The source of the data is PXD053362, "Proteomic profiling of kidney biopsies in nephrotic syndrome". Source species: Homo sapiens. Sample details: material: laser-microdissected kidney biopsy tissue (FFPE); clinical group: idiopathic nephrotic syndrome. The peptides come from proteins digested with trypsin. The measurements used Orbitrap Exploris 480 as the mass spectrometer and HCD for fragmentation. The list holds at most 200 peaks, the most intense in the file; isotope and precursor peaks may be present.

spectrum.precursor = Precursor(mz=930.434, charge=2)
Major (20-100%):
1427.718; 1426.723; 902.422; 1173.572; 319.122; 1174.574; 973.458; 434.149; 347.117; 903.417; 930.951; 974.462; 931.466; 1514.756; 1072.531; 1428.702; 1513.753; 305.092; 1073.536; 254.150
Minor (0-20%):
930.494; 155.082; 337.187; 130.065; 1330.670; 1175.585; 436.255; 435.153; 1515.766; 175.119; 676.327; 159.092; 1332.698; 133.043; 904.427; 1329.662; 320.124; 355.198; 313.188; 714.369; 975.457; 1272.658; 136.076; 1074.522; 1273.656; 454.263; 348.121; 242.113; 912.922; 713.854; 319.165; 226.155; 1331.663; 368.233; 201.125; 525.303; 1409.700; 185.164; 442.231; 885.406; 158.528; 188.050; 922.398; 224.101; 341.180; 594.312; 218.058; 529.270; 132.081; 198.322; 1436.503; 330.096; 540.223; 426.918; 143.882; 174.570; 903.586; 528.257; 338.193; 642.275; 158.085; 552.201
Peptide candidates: {"C(cam)WSPGVTVAPEMC(cam)PIR": 0.99}
Formula: C80H126N22O23S3; Calculated monoisotopic mass: 1858.8528 Da; Bond coverage: 10 of 15; Protein: Fibrillin-1 (FBN1, P35555); Species: Homo sapiens; Stretches of unproven order: C1-W2, P10-E11, M12-I15
Explained peaks: 133.043 -> a1, 155.082 -> internal-PG, 159.092 -> Imm-W, 175.119 -> y1, 201.125 -> internal-VT, 224.101 -> internal-SPG-H2O, 242.113 -> internal-SPG, 254.150 -> internal-PGV, 319.122 -> a2, 320.124 -> a2 isotope, 341.180 -> internal-SPGV, 347.117 -> b2, 348.121 -> b2 isotope, 355.198 -> internal-PGVT, 368.233 -> y3-NH3, 434.149 -> b3, 435.153 -> b3 isotope, 454.263 -> internal-PGVTV, 525.303 -> internal-PGVTVA, 528.257 -> y4-NH3, 676.327 -> y5, 713.854 -> y13++, 885.406 -> y7-NH3, 902.422 -> y7, 903.417 -> y7 isotope, 904.427 -> y7 2nd isotope, 973.458 -> y8, 974.462 -> y8 isotope, 1072.531 -> y9, 1073.536 -> y9 isotope, 1173.572 -> y10, 1174.574 -> y10 isotope, 1175.585 -> y10 2nd isotope, 1272.658 -> y11, 1273.656 -> y11 isotope, 1329.662 -> y12, 1330.670 -> y12 isotope, 1331.663 -> y12 2nd isotope, 1409.700 -> y13-NH3, 1426.723 -> y13, 1427.718 -> y13 isotope, 1513.753 -> y14, 1514.756 -> y14 isotope, 1515.766 -> y14 2nd isotope